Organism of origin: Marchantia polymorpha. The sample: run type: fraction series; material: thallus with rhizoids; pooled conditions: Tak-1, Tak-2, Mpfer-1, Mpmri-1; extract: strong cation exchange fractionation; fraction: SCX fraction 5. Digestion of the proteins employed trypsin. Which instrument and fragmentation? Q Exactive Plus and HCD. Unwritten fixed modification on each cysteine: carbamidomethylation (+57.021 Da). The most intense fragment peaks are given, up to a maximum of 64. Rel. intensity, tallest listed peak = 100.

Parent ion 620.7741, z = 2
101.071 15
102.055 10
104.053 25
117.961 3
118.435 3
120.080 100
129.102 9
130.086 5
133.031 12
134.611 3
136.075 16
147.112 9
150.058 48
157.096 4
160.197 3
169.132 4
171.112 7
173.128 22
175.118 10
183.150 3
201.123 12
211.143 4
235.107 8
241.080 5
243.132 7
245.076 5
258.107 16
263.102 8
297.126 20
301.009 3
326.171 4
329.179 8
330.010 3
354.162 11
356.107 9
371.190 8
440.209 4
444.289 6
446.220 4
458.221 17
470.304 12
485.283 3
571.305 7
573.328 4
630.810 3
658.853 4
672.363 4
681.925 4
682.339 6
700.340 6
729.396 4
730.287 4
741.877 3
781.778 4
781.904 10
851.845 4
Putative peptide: SLQELEEDFM
Confidence in the match: 99%
Could also be: nothing close
Formula: C53H81N11O21S
Monoisotopic mass: 1239.5329 Da
Error: +0.6 ppm
Bonds covered: 7 of 9
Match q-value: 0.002
Species: Marchantia polymorpha
Measured neutral mass: 1239.534 Da
Order taken from the database: S1-L2, E7-D8
Fragment assignments:
101.071 15 imm Q
102.055 10 imm E
104.053 25 imm M
117.961 3 ?
118.435 3 ?
120.080 100 imm F
129.102 9 ?
130.086 5 ?
133.031 12 ?
134.611 3 ?
136.075 16 ?
147.112 9 ?
150.058 48 y1
157.096 4 ?
160.197 3 ?
169.132 4 ?
171.112 7 ?
173.128 22 a2
175.118 10 ?
183.150 3 ?
201.123 12 b2
211.143 4 ?
235.107 8 internal DF-CO
241.080 5 ?
243.132 7 internal EL
245.076 5 internal ED
258.107 16 internal QE
263.102 8 internal DF
297.126 20 y2
301.009 3 ?
326.171 4 ?
329.179 8 b3
330.010 3 ?
354.162 11 ?
356.107 9 ?
371.190 8 internal LQE
440.209 4 b4-H2O
444.289 6 ?
446.220 4 ?
458.221 17 b4
470.304 12 ?
485.283 3 ?
571.305 7 b5
573.328 4 ?
630.810 3 ?
658.853 4 ?
672.363 4 ?
681.925 4 ?
682.339 6 b6-H2O
700.340 6 b6
729.396 4 ?
730.287 4 ?
741.877 3 ?
781.778 4 ?
781.904 10 ?
851.845 4 ?